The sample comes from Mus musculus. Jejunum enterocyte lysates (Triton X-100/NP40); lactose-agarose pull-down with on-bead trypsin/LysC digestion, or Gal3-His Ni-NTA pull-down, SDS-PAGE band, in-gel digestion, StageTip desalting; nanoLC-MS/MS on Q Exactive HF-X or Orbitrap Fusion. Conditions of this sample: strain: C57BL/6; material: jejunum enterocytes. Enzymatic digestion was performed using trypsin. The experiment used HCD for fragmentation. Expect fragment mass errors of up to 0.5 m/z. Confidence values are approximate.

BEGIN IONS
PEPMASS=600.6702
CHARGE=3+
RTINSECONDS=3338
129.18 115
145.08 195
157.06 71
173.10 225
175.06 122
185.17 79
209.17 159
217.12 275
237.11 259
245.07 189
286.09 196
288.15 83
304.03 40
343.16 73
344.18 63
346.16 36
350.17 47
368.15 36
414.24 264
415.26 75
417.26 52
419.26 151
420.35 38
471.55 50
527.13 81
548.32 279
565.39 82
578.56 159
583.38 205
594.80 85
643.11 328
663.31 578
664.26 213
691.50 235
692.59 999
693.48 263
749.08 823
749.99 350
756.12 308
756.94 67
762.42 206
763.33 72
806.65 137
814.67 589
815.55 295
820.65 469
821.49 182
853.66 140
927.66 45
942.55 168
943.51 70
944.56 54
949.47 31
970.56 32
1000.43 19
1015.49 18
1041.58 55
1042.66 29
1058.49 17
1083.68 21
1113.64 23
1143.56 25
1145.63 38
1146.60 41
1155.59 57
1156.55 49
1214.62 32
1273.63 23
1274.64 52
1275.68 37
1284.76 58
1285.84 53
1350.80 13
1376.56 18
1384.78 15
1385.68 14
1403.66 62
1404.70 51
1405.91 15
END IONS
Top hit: ATMLVENVEKGLTPGLK - very high
PTMs: none; Calculated monoisotopic mass: 1798.9863 Da; Intensity explained: 42%; Observed mass: 1798.989 Da; Residues the ladder does not order: A1-T2, E9-K10, G11-T13, P14-K17
Ions assigned: 129.18 y1-H2O+, 145.08 a2+, 173.10 b2+, 209.17 b4++, 286.09 b3-H2O+, 304.03 b3+, 343.16 y7++, 414.24 y4+, 415.26 y4+ 13C, 417.26 b4+, 578.56 y11++, 594.80 parent-H2O+++, 643.11 y12++, 692.59 y13++, 749.08 y14++, 814.67 y15++, 942.55 y9+, 943.51 y9+ 13C, 1041.58 y10+, 1042.66 y10+ 13C, 1284.76 y12+